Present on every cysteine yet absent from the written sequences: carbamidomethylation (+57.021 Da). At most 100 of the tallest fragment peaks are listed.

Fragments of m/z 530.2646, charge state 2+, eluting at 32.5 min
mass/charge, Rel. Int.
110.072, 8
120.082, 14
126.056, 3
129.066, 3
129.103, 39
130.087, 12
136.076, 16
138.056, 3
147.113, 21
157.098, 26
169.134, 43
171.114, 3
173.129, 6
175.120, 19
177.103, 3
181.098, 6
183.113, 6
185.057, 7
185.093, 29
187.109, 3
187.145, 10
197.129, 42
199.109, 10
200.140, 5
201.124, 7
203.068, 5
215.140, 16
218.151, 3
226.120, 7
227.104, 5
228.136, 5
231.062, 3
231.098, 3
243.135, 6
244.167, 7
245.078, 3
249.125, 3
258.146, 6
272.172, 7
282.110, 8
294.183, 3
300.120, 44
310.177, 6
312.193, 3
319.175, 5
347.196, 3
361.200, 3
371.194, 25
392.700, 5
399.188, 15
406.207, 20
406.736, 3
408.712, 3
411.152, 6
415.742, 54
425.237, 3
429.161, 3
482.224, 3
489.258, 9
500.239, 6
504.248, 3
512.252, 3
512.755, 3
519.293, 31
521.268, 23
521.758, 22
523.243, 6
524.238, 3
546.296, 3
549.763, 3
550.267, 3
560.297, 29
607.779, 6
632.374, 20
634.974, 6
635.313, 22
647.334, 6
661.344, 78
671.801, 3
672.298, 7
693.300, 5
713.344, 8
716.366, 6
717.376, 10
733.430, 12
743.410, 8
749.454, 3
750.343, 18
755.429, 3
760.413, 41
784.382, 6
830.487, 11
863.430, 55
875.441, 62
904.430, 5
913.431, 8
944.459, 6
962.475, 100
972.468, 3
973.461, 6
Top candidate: PSDVTAQWR
Match probability: 99%
Runners-up: nothing close
PTMs: none | Elemental formula: C46H70N14O15 | Calculated mass: 1058.5145 Da | Intensity explained: 43% | Backbone bonds with an ion: 8 of 8 | From protein: Ribitol-5-phosphate xylosyltransferase 1 (RXYLT1, Q9Y2B1) | Protein positions: 123-131
Fragment matches: 157.098 a2, 173.129 int. VT-CO, 175.120 y1, 183.113 int. VT-H2O, 185.057 int. SD-H2O, 185.093 b2, 201.124 int. VT, 203.068 int. SD, 282.110 b3-H2O, 300.120 b3, 361.200 y2, 371.194 a4, 399.188 b4, 482.224 b5-H2O, 489.258 y3, 500.239 b5, 521.758 precursor-NH3++, 560.297 y4, 661.344 y5, 760.413 y6, 875.441 y7, 944.459 y8-H2O, 962.475 y8

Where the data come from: The sample was obtained from Homo sapiens. The peptide ions were fragmented by HCD.